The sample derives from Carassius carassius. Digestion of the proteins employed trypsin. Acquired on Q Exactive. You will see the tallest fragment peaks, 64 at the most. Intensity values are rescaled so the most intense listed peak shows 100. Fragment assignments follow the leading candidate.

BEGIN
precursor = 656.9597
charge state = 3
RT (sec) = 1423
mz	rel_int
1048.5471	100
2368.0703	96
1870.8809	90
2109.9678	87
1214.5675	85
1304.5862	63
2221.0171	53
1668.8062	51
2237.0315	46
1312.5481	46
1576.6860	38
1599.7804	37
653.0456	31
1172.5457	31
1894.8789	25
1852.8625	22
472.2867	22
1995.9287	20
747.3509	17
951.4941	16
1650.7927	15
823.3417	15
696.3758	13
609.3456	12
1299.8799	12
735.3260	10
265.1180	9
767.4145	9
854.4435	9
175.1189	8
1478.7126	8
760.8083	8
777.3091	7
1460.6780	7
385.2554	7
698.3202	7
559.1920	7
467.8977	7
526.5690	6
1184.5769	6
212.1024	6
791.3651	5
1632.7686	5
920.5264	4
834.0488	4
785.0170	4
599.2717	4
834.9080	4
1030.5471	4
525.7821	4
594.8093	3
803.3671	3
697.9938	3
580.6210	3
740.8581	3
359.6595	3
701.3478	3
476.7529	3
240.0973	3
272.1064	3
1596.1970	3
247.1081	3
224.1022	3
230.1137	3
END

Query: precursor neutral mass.
1967.857 Da [(m/z − 1.00728) × 3].

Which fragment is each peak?
175.1189 (y1 +R) | 385.2554 (y3 +PL) | 472.2867 (y4 +S) | 609.3456 (y5 +H) | 696.3758 (y6 +S) | 767.4145 (y7 +A) | 854.4435 (y8 +S) | 951.4941 (y9 +P) | 1048.5471 (y10 +P) | 701.3478 (y13(2+) +HSE) | 1599.7804 (y15 +PT) | 1030.5471 (y10-H2O) | 1668.8062 (y16-H3PO4) | 834.9080 (y16-H3PO4(2+)) | 272.1064 (b3-H3PO4) | 823.3417 (b8-H3PO4)

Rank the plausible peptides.
MAS[+79.9663]PTHSEPPSASHSPLR - strong, 95%